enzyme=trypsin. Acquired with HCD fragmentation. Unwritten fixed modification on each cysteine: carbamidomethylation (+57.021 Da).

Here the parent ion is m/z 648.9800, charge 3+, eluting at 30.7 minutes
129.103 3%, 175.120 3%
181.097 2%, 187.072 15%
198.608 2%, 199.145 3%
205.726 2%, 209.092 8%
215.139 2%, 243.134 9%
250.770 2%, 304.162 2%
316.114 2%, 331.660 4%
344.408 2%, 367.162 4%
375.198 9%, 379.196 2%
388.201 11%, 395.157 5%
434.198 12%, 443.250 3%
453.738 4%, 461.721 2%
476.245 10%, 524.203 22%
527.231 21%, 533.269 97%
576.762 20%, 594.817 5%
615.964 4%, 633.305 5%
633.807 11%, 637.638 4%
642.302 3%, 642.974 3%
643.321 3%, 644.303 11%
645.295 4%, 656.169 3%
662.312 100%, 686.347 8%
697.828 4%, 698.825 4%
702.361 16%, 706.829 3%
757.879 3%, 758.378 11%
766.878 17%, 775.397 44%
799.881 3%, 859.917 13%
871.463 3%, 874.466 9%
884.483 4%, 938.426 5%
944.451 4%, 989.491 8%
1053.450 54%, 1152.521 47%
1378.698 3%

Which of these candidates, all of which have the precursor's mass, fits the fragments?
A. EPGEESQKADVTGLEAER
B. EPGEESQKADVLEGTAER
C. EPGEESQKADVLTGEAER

B, peptide EPGEESQKADVLEGTAER.

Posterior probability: 0.99
Peak identities: 175.120 (y1); 304.162 (y2); 375.198 (y3); 476.245 (y4); 533.269 (y5); 662.312 (y6); 331.660 (y6^2); 775.397 (y7); 388.201 (y7^2); 874.466 (y8); 989.491 (y9); 594.817 (y11^2); 702.361 (y13^2); 766.878 (y14^2); 859.917 (y16^2); 642.302 (b12^2); 706.829 (b13^2); 644.303 (y6-H2O); 645.295 (y6-NH3); 758.378 (y7-NH3); 379.196 (y7-H2O^2); 757.879 (y14-H2O^2); 209.092 (b2-H2O); 395.157 (b4-H2O); 524.203 (b5-H2O); 434.198 (b8-H2O^2); 938.426 (b9-H2O); 1053.450 (b10-H2O); 527.231 (b10-H2O^2); 1152.521 (b11-H2O); 576.762 (b11-H2O^2); 633.305 (b12-H2O^2); 633.807 (b12-NH3^2); 697.828 (b13-H2O^2); 642.974 (prec-H2O^3); 187.072 (internal GE); 215.139 (internal LE-CO); 243.134 (internal LE); 316.114 (internal GEE)